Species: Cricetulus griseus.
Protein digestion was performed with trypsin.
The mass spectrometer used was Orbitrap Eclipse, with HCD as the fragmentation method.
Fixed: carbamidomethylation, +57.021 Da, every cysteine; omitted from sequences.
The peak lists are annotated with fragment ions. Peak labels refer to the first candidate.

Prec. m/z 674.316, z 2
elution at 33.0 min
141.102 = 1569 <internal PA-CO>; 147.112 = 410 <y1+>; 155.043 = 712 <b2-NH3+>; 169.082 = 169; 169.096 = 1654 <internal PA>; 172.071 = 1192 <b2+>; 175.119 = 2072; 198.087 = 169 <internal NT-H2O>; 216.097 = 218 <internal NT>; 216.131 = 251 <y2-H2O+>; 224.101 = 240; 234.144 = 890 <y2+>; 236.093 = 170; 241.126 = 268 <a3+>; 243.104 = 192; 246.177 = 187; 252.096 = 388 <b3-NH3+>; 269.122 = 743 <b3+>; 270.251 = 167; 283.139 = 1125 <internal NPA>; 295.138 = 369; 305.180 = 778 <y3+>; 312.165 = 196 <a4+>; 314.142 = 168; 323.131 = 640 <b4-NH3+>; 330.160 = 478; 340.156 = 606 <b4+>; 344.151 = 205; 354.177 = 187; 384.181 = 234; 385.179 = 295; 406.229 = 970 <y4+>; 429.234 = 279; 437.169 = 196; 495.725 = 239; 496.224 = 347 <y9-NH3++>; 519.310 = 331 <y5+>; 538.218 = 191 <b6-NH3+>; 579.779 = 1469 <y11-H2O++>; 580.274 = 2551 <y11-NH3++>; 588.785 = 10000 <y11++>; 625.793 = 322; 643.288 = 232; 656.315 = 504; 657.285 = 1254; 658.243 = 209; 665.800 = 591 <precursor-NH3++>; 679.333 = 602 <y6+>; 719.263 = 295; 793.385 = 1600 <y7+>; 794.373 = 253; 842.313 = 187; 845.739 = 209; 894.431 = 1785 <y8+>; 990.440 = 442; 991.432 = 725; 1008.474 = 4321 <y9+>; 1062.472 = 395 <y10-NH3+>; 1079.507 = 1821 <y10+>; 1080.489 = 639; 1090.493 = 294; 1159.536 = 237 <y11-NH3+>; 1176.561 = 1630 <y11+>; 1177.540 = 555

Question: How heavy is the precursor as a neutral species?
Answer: 1346.617 Da, i.e. (m/z − 1.00728) × 2.

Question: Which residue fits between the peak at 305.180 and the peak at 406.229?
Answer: The difference is 101.049, which corresponds to threonine (T), residue mass 101.048.

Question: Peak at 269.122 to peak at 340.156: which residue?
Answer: The residue matching the gap of 71.034 is alanine (A), residue mass 71.037.

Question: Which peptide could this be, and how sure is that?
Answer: GNPANTNCLTASK, secure, 99%

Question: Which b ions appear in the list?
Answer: b2, b3 and b4.